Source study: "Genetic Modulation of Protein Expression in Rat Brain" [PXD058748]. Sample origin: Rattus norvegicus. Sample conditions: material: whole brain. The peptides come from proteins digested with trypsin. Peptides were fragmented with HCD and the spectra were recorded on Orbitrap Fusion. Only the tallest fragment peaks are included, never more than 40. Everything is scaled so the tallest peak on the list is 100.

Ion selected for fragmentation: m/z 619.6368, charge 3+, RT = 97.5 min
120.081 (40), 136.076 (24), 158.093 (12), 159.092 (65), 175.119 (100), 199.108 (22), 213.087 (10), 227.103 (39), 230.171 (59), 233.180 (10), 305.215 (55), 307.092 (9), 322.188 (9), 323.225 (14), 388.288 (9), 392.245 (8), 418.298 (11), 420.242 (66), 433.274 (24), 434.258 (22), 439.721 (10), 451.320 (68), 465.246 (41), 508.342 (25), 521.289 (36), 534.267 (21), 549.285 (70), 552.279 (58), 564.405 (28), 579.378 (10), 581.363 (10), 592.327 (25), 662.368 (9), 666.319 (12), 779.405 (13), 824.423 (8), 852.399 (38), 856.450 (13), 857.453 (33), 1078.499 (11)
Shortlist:
1. [TMTpro]-C[Carbamidomethyl]SLNPEWNETFR: 99%
Mods: a TMTpro tag on the N-terminus and carbamidomethylation on C1 | Elemental formula: C75[13C]7H122N20[15N]2O25S | Calculated monoisotopic mass: 1855.8848 Da | Error: +2.0 ppm
Identified fragments:
ion	m/z
immonium F	120.08
y1-NH3	158.09
immonium W	159.09
y1	175.12
intact tag	305.22
y2	322.19
b1	465.25
b2-H2O	534.27
b2	552.28
y5	666.32
b4	779.41
y6	852.40
y8	1078.50